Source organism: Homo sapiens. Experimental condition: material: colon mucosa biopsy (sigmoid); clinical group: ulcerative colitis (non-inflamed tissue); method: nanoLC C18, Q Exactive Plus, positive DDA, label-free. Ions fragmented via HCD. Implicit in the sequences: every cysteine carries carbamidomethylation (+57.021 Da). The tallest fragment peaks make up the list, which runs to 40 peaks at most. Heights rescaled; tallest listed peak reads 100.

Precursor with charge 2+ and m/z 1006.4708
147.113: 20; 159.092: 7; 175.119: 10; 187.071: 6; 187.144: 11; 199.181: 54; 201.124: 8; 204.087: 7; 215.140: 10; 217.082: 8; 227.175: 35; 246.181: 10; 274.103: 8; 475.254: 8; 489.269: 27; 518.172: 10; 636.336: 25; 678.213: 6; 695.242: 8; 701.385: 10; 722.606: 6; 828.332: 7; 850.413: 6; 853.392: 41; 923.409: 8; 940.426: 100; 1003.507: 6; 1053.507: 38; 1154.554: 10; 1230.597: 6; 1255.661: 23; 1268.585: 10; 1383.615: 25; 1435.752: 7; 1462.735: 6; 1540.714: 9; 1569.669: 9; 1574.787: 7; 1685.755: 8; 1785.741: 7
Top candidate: LLTDGEDNTISGCFNEVK (99%)
PTMs: only the fixed ones; Share of listed intensity explained: 75%; Protein: Calcium-activated chloride channel regulator 1 (CLCA1, A8K7I4); Species: Homo sapiens; Order taken from the database: T3-D4, G5-E6, G12-C13, N15-E16
Fragment ions: y1 at 147.11; y2 at 246.18; y4 at 489.27; y5 at 636.34; y7 at 853.39; y8 at 940.43; y9 at 1053.51; y10 at 1154.55; y11 at 1268.59; y12 at 1383.62; y14 at 1569.67; y16 at 1785.74; b2 at 227.18; y8-NH3 at 923.41; a2 at 199.18; internal GE at 187.07; internal LT-CO at 187.14; internal IS at 201.12; internal LT at 215.14; internal TD at 217.08; internal TDG at 274.10